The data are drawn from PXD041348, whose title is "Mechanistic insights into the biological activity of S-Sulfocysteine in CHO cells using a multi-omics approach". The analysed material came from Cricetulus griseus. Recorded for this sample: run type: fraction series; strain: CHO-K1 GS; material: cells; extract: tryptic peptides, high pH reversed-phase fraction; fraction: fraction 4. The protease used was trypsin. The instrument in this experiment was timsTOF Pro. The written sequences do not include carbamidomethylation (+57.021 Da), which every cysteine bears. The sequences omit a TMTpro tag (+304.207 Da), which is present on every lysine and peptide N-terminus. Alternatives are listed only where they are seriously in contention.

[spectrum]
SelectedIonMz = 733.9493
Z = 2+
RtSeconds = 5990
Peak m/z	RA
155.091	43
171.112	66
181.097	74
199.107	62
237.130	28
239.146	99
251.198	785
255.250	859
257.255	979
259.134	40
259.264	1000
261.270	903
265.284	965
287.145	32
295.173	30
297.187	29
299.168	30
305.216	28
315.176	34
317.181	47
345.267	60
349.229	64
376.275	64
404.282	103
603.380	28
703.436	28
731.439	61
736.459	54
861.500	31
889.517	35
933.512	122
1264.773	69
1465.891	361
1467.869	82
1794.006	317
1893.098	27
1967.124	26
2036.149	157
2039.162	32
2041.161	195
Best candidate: AINQWVK, probability 0.90
PTMs: only the fixed ones; Molecular formula: C56[13C]14H113N13[15N]4O16; Theoretical neutral mass: 1465.8902 Da; Error: -4.2 ppm; From protein: Leukocyte elastase inhibitor (Serpinb1, G3GWX6); Location: 131-137; Measured neutral mass: 1465.884 Da; Residues the ladder does not order: A1-N3, W5-K7
Peak labels: 736.459 (y3), 603.380 (b3), 731.439 (b4), 305.216 (intact tag)